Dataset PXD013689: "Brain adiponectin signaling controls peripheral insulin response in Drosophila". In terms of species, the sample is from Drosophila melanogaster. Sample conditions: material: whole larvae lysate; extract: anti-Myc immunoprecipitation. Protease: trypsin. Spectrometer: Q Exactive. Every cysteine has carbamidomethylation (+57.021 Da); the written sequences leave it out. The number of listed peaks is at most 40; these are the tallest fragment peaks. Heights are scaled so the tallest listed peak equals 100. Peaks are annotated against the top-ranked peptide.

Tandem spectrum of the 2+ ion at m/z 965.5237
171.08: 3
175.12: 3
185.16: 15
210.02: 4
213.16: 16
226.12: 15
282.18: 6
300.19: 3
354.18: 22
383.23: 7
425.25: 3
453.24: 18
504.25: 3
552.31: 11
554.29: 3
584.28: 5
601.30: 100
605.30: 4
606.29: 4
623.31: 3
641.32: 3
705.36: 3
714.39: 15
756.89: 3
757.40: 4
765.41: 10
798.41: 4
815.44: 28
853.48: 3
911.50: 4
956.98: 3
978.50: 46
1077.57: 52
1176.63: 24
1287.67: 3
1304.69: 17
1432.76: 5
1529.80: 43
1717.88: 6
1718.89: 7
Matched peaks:
175.12,y1
504.25,y5
601.30,y6
714.39,y7
815.44,y8
978.50,y9
1077.57,y10
1176.63,y11
1304.69,y12
1432.76,y13
1529.80,y14
765.41,y14^2
1717.88,y16
213.16,b2
300.19,b3
853.48,b8
584.28,y6-NH3
798.41,y8-NH3
1287.67,y12-NH3
756.89,y14-NH3^2
282.18,b3-H2O
383.23,b4-H2O
185.16,a2
226.12,int. PQ
354.18,int. PQQ
453.24,int. PQQV
552.31,int. PQQVV
757.40,y14-NH3^2+i
1718.89,y16+i
Candidate: IVSTPQQVVYTIPGGSQR
Estimated confidence: 99%
Matched intensity: 93%
Cleavages seen: 13 of 17
From protein: Fondue, isoform B (fon, Q9VIX7)
Protein's organism: Drosophila melanogaster